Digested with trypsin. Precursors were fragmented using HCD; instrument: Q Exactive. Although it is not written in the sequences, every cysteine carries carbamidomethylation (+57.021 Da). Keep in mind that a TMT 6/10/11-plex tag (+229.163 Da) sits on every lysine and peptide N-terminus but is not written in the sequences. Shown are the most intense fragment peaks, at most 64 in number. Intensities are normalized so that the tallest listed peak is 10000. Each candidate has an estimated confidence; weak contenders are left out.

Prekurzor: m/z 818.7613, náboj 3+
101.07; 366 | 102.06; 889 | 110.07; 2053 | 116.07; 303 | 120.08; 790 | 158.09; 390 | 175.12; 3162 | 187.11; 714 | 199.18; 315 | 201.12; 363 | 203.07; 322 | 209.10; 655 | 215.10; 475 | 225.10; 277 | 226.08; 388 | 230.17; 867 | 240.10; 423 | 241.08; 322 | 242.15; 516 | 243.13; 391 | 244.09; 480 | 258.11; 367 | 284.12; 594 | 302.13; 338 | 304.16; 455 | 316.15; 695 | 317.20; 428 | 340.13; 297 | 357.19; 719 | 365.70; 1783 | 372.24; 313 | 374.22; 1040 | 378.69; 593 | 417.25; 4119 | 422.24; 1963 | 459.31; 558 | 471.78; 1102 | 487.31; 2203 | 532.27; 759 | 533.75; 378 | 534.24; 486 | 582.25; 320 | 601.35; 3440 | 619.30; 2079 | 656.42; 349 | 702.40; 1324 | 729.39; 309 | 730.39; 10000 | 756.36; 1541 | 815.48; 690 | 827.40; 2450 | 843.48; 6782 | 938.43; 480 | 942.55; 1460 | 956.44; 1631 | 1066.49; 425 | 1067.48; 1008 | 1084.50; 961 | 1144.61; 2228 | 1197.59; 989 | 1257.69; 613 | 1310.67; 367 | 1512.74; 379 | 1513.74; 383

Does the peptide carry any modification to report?
None.

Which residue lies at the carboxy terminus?
Residue: arginine (R).

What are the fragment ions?
175.12 -> y1; 304.16 -> y2; 417.25 -> y3; 532.27 -> y4; 619.30 -> y5; 756.36 -> y6; 378.69 -> y6++; 827.40 -> y7; 956.44 -> y8; 1084.50 -> y9; 1197.59 -> y10; 1310.67 -> y11; 1512.74 -> y13; 317.20 -> b1; 374.22 -> b2; 487.31 -> b3; 601.35 -> b4; 730.39 -> b5; 843.48 -> b6; 942.55 -> b7; 1144.61 -> b9; 1257.69 -> b10; 158.09 -> y1-NH3; 938.43 -> y8-H2O; 1066.49 -> y9-H2O; 1067.48 -> y9-NH3; 533.75 -> y9-H2O++; 534.24 -> y9-NH3++; 459.31 -> a3; 702.40 -> a5; 815.48 -> a6; 187.11 -> int(VS); 203.07 -> int(SD); 209.10 -> int(AH); 225.10 -> int(HS); 226.08 -> int(NE-H2O); 240.10 -> int(QE-H2O); 242.15 -> int(LQ); 243.13 -> int(EL); 244.09 -> int(NE); 258.11 -> int(QE); 284.12 -> int(VSD-H2O); 302.13 -> int(VSD); 316.15 -> int(SDL); 340.13 -> int(HSD); 101.07 -> immonium Q; 102.06 -> immonium E; 110.07 -> immonium H; 230.17 -> intact tag; 1513.74 -> y13 isotope

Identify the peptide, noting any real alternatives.
SGLNELVSDLLQEAHSDLER
Match confidence: firm

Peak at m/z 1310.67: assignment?
The ion y11 accounts for m/z 1310.67: the last 11 residues (LLQEAHSDLER), charge 1+.

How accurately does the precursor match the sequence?
The error is +0.8 ppm relative to the theoretical m/z of 818.7606.